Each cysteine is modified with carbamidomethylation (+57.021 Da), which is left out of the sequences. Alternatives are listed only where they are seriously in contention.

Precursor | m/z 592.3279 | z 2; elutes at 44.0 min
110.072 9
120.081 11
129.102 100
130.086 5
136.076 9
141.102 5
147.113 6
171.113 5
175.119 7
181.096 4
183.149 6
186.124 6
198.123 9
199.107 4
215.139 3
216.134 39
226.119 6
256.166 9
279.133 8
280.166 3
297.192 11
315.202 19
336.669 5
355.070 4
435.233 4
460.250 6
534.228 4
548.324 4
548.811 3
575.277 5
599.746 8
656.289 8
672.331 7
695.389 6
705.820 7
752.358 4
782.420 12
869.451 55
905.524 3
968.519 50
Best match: SKVSSFLRPY (0.99)
Modifications: none
Molecular formula: C55H86N14O15
Calculated mass: 1182.6397 Da
Error: +1.3 ppm
Explained intensity: 52%
Cleavages seen: 8 of 9
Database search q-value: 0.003
Precursor neutral mass: 1182.641 Da
Order not shown by the fragments: P9-Y10
Labelled peaks: 279.133 [y2], 435.233 [y3], 548.324 [y4], 695.389 [y5], 782.420 [y6], 869.451 [y7], 968.519 [y8], 548.811 [y9++], 216.134 [b2], 315.202 [b3], 905.524 [b8], 198.123 [b2-H2O], 199.107 [b2-NH3], 297.192 [b3-H2O], 120.081 [immonium F], 136.076 [immonium Y]

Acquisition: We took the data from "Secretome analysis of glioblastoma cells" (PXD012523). Sample organism: Homo sapiens. Recorded for this sample: strain: LN308 glioblastoma cell line; material: conditioned medium (secretome); medium: serum-free DMEM; extract: ethanol-precipitated proteins, tryptic digest. The digest was prepared with trypsin. Spectra were acquired by HCD fragmentation; the instrument was Q Exactive.